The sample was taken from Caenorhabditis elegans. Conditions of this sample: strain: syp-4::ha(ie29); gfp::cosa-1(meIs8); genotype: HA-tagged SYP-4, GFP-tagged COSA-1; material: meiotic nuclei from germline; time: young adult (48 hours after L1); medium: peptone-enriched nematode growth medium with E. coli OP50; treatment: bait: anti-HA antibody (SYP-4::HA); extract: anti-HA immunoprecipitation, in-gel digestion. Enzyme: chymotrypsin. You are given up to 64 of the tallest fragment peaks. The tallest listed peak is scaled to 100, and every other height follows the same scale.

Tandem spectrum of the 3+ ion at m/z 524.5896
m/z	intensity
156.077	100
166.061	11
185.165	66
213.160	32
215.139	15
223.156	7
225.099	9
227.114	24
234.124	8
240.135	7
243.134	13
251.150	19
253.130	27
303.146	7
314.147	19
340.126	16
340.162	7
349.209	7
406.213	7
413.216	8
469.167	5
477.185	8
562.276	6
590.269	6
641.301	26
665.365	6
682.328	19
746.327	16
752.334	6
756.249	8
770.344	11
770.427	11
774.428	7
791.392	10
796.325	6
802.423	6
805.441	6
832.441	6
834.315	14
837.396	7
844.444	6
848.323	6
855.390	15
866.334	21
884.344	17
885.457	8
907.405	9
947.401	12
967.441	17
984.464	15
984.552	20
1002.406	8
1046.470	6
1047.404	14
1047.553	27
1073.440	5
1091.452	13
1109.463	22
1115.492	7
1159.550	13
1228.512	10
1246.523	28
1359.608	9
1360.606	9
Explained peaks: 156.077 [y1], 185.165 [a2], 213.160 [b2], 223.156 [int(IH-CO)], 225.099 [int(HS)], 227.114 [y2], 251.150 [int(IH)], 314.147 [y3], 340.126 [int(HSD)], 413.216 [y4], 469.167 [int(SDHE)], 477.185 [int(HSDH)], 641.301 [y7], 665.365 [b6], 752.334 [y8-H2O], 770.344 [y8], 774.428 [a7], 802.423 [b7], 907.405 [y9], 1091.452 [y11-H2O], 1109.463 [y11], 1159.550 [b11], 1228.512 [y12-H2O], 1246.523 [y12], 1359.608 [y13], 1360.606 [y13 isotope]
Suggested sequence: LVIHSDHEGGNVSAH
Posterior probability: 99%
Not ruled out: none close
Molecular formula: C66H102N22O23
Calculated mass: 1570.7488 Da
Intensity explained: 53%
Bonds covered: 10 of 14
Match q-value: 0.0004
Protein match: Probable citrate synthase, mitochondrial (cts-1, P34575)
Taxon: Caenorhabditis elegans
Specificity: one end was not made by the enzyme
Stretches of unproven order: L1-V2, S5-D6, G9-N11